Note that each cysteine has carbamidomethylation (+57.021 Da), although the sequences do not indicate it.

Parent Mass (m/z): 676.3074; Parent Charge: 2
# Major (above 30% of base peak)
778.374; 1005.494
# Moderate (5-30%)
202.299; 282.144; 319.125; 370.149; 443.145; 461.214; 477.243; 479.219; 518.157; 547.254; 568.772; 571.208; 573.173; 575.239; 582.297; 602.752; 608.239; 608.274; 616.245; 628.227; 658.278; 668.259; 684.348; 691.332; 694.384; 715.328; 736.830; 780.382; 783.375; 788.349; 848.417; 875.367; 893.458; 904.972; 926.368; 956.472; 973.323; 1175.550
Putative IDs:
1. CWNLSVDTSNR (90%)
Modifications: only the fixed ones; Molecular formula: C55H86N18O20S; Calculated monoisotopic mass: 1350.5986 Da; Precursor error: +1.2 ppm; Bond coverage: 4 of 10; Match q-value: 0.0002; From protein: Meiosis-specific coiled-coil domain-containing protein MEIOC (Meioc, A2AG06); Protein positions: 39-49; Taxon: Mus musculus; Precursor neutral mass: 1350.600 Da; Residues whose order the peaks leave open: C1-W2, N3-L4, V6-D7, T8-R11
Peak identities: a2 319.13 | b3-H2O 443.15 | y4 477.24 | y5-NH3 575.24 | y6 691.33 | y7 778.37 | b7 875.37 | y9 1005.49

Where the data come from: Species of origin: Mus musculus. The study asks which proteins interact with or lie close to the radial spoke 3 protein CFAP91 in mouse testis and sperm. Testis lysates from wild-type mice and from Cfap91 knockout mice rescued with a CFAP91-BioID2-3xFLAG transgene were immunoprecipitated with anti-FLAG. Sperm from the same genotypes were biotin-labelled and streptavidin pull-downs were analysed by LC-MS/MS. Conditions of this sample: method: nanoLC-MS/MS, timsTOF Pro. Protein cleavage by trypsin.